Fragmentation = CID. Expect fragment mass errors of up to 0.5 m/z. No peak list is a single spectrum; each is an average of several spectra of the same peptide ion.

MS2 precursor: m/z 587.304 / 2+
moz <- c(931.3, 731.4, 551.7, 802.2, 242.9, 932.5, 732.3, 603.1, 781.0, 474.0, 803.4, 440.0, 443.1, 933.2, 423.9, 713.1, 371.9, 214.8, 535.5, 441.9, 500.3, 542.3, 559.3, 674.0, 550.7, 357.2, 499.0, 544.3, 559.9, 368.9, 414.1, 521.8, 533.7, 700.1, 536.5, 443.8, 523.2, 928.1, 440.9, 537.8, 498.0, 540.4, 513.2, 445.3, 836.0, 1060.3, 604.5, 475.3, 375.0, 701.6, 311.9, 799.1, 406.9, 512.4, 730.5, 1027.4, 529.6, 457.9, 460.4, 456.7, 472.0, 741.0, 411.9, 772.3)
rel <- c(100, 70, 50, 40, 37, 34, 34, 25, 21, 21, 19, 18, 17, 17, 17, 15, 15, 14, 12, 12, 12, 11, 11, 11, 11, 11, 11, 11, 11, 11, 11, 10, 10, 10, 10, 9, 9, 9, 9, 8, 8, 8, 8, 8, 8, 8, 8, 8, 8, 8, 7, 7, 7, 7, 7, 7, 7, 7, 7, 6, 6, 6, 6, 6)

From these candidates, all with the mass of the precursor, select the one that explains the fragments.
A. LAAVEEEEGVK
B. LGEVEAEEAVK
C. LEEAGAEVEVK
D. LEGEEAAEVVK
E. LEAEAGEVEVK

LEEAGAEVEVK, option C.

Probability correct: 99%
Ion assignments: [(214.8, "a2"), (242.9, "b2"), (371.9, "b3"), (375.0, "y3"), (443.1, "b4"), (472.0, "a5"), (474.0, "y4"), (603.1, "y5"), (674.0, "y6"), (700.1, "b7"), (713.1, "y7-H2O"), (731.4, "y7"), (732.3, "y7 M+1"), (799.1, "b8"), (802.2, "y8"), (928.1, "b9"), (931.3, "y9"), (1027.4, "b10"), (1060.3, "y10")]